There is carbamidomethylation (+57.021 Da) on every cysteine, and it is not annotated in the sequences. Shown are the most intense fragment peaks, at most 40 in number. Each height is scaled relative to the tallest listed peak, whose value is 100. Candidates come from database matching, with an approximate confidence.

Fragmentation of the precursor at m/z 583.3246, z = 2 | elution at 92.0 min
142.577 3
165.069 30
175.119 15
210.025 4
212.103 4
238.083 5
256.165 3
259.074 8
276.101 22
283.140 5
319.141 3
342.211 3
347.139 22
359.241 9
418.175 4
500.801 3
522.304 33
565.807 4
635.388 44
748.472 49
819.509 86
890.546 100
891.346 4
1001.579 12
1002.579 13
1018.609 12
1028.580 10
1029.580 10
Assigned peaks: 175.119 y1, 212.103 b2-CH4SO, 256.165 internal AAL, 259.074 b2-NH3, 276.101 b2, 283.140 b3-CH4SO, 319.141 a3, 342.211 y3-NH3, 347.139 b3, 359.241 y3, 418.175 b4, 522.304 y4, 635.388 y5, 748.472 y6, 819.509 y7, 890.546 y8, 1001.579 y9-NH3, 1002.579 y9-NH3 iso1, 1018.609 y9
Top candidate: M[Oxidation]QAALLYALR
Certainty: 99%
Runners-up: nothing close
PTMs: oxidation on M1; Chemical formula: C52H88N14O14S; Calculated monoisotopic mass: 1164.6325 Da; Precursor error: +1.8 ppm; Matched intensity: 86%; Backbone bonds with an ion: 8 of 9; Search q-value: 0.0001; Protein: Sestrin-2 (SESN2, P58004); Location: 464-473

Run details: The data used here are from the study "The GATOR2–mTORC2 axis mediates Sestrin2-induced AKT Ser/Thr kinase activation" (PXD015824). Sample source (organism): Homo sapiens. Sample conditions: strain: HepG2; material: cell lysate; extract: anti-Flag pull-down; time: 24 h after adenovirus. The peptides result from digestion with trypsin. Fragmentation was carried out by HCD, with Orbitrap Fusion as the instrument.